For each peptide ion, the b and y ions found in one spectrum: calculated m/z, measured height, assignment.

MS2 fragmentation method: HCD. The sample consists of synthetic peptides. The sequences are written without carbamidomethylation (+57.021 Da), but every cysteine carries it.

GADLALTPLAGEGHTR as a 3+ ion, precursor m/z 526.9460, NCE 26
129.066 8 b2
175.119 1 y1
235.627 1 y4^2
244.093 32 b3
276.167 1 y2
328.659 1 y6^2
357.177 11 b4
364.178 2 y7^2
420.720 3 y8^2
428.214 13 b5
469.246 100 y9^2
470.247 6 y4
519.770 53 y10^2
541.298 3 b6
576.312 27 y11^2
599.290 2 y5
611.831 37 y12^2
642.346 1 b7
656.311 14 y6
668.373 8 y13^2
725.886 7 y14^2
727.348 13 y7
840.432 4 y8
852.483 1 b9
937.485 27 y9
1038.533 4 y10
1151.617 1 y11
1222.654 1 y12

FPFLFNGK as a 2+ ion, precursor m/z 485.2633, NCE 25
147.113 1 y1
204.134 1 y2
245.128 14 b2
318.177 2 y3
363.203 3 y6^2
392.197 3 b3
411.729 100 y7^2
465.246 9 y4
505.281 2 b4
578.330 12 y5
652.349 1 b5
725.398 31 y6
766.392 1 b6
822.451 12 y7

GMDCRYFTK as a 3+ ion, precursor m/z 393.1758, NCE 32
147.113 100 y1
189.069 19 b2
248.160 61 y2
304.096 3 b3
357.700 2 y5^2
395.229 10 y3
437.716 96 y6^2
495.229 97 y7^2
558.292 8 y4
560.749 6 y8^2
783.291 2 b6

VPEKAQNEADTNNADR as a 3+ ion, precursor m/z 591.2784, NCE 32
175.119 21 y1
197.128 9 b2
361.183 11 y3
448.727 13 b8^2
475.226 22 y4
541.759 9 b10^2
589.269 36 y5
592.283 16 b11^2
690.317 44 y6
723.832 15 y13^2
788.353 34 y14^2
805.344 65 y7
836.880 100 y15^2
876.381 60 y8

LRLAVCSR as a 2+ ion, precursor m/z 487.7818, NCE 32
175.119 37 y1
262.151 6 y2
270.192 21 b2
383.277 2 b3
422.182 15 y3
431.240 14 y7^2
454.314 9 b4
521.250 21 y4
553.382 30 b5
592.287 42 y5
705.371 100 y6
713.413 19 b6
800.445 11 b7

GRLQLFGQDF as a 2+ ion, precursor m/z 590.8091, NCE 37
166.086 100 y1
214.130 19 b2
281.113 52 y2
284.682 4 b5^2
327.214 13 b3
358.216 2 b6^2
386.727 1 b7^2
409.172 2 y3
455.272 65 b4
466.193 2 y4
568.357 93 b5
613.262 1 y5
715.425 76 b6
772.446 41 b7
900.505 35 b8
1015.532 48 b9

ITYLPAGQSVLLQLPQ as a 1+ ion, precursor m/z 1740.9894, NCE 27
244.129 7 y2
357.213 2 y3
378.202 2 b3
485.272 2 y4
491.286 2 b4
588.339 1 b5
598.356 3 y5
659.376 6 b6
711.440 3 y6
716.398 2 b7
810.508 2 y7
844.456 13 b8
897.540 1 y8
931.488 8 b9
1025.599 1 y9
1030.557 31 b10
1082.620 2 y10
1143.641 45 b11
1250.710 19 y12
1256.725 37 b12
1363.794 3 y13
1384.783 67 b13
1497.868 100 b14
1594.920 2 b15

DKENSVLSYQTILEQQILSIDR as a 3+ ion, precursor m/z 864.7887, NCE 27
175.119 15 y1
244.129 5 b2
290.146 23 y2
373.172 5 b3
403.230 15 y3
486.777 5 y8^2
490.262 100 y4
574.247 4 b5
582.780 5 b10^2
603.346 70 y5
607.841 5 y10^2
633.304 28 b11^2
673.315 17 b6
689.846 4 b12^2
716.430 50 y6
786.399 25 b7
810.909 6 b14^2
844.489 38 y7
873.431 17 b8
938.968 14 b16^2
972.547 46 y8
995.510 5 b17^2
1036.495 14 b9
1101.590 52 y9
1164.553 9 b10
1214.674 55 y10
1265.601 16 b11
1327.758 10 y11
1378.685 9 b12
1428.806 12 y12
1491.769 7 b13
1620.812 6 b14

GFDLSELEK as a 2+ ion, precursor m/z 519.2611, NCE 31
147.113 7 y1
205.097 36 b2
276.155 11 y2
320.124 32 b3
359.703 1 y6^2
389.239 14 y3
433.208 1 b4
490.750 1 y8^2
518.282 8 y4
520.240 1 b5
605.314 49 y5
649.283 1 b6
718.398 33 y6
833.425 100 y7

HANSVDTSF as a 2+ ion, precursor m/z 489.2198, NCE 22
166.086 100 y1
209.103 2 b2
253.118 62 y2
255.127 3 b5^2
312.640 3 b6^2
354.166 22 y3
363.164 12 b7^2
410.178 2 b4
469.193 2 y4
509.247 20 b5
624.274 37 b6
725.321 50 b7
812.353 83 b8

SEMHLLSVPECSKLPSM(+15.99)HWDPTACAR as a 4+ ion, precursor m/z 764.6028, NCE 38
175.119 11 y1
217.082 8 b2
246.156 3 y2
338.166 2 y6^2
406.187 3 y3
477.224 5 y4
485.181 24 b4
557.248 5 y9^2
578.271 7 y5
598.265 22 b5
675.324 100 y6
711.349 14 b6
720.320 2 y18^3
722.808 5 y12^2
779.350 2 y13^2
790.351 21 y7
798.381 10 b7
897.450 5 b8
898.440 4 b16^2
976.431 13 y8
1113.489 5 y9
1283.576 2 b11
1444.610 3 y12